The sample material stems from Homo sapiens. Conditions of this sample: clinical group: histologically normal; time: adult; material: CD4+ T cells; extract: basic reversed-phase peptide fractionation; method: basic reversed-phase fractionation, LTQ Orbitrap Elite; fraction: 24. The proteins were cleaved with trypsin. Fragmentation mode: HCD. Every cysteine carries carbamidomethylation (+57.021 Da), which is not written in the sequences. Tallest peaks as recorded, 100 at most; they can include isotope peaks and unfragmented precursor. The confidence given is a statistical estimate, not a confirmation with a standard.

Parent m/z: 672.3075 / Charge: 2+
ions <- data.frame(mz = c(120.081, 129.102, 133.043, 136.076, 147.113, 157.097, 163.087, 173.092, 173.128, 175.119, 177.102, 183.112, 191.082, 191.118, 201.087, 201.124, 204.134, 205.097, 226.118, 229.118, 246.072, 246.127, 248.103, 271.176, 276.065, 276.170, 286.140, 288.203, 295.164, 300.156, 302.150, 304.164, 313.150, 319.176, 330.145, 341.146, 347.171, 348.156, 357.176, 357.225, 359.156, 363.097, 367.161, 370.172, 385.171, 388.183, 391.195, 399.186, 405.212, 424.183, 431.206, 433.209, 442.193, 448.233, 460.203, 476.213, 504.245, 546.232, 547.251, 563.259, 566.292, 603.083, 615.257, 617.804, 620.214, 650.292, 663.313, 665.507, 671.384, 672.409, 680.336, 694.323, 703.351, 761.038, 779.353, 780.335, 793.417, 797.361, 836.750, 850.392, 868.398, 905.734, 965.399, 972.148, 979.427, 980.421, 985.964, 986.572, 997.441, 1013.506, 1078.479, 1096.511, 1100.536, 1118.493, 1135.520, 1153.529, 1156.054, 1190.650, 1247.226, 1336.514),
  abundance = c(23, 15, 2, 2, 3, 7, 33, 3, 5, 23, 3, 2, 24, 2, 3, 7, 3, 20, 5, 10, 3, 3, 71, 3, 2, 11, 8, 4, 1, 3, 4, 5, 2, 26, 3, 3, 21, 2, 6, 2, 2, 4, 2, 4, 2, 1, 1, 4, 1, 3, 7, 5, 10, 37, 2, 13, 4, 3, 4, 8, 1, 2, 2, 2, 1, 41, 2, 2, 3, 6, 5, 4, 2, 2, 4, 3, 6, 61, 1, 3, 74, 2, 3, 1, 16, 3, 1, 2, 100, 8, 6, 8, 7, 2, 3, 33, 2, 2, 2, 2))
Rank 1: [Carbamyl]-FGVEAFSDCLR 99%
Explained intensity: 78%
Organism: Homo sapiens
Observed mass: 1342.600 Da
Annotation: 997.441 (y8), 868.398 (y7), 248.103 (b2), 797.361 (y6), 650.292 (y5), 448.233 (y3), 163.087 (a1), 1153.529 (y10), 319.176 (a3), 191.082 (b1), 175.119 (y1), 120.081 (Imm-F), 347.171 (b3), 979.427 (y8-H2O), 129.102 (GV-CO internal), 476.213 (b4), 229.118 (VE internal), 286.140 (GVE internal), 563.259 (y4), 1096.511 (y9), 157.097 (GV internal), 201.124 (VE-CO internal), 431.206 (y3-NH3), 357.176 (GVEA internal), 547.251 (b5), 363.097 (SDC internal), 779.353 (y6-H2O), 694.323 (b6), 288.203 (y2), 399.186 (y6 2+), 1135.520 (y10-H2O), 330.145 (EAF-H2O internal), 201.087 (EA internal), 173.092 (EA-CO internal), 271.176 (y2-NH3), 300.156 (VEA internal), 850.392 (y7-H2O), 780.335 (y6-NH3), 546.232 (y4-NH3), 348.156 (EAF internal), 276.065 (DC internal), 133.043 (Imm-C(cam))